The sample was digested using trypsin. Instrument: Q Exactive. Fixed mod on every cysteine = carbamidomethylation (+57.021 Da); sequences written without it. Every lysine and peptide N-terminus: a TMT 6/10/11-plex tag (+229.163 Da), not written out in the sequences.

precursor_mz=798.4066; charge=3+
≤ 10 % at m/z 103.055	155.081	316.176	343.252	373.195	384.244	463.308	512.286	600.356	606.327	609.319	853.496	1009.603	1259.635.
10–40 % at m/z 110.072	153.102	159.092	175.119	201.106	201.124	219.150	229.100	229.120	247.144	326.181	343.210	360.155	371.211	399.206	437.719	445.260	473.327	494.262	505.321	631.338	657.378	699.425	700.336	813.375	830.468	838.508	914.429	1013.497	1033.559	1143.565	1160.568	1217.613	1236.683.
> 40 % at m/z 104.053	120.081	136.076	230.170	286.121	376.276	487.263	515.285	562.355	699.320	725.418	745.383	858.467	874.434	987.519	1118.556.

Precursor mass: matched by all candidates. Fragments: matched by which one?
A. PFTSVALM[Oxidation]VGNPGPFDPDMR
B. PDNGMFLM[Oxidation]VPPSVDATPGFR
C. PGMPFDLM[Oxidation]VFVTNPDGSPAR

(C)
Ion matches (b and y): 1 for A, 2 for B and 12 for C.

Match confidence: 0.90
Annotated peaks:
175.119 y1
343.210 y3
487.263 y5
813.375 y8
914.429 y9
1013.497 y10
1160.568 y11
1259.635 y12
384.244 b2
515.285 b3
874.434 b6
987.519 b7
326.181 y3-NH3
286.121 internal GMP
360.155 internal PFD
104.053 Imm-M
120.081 Imm-F
230.170 whole tag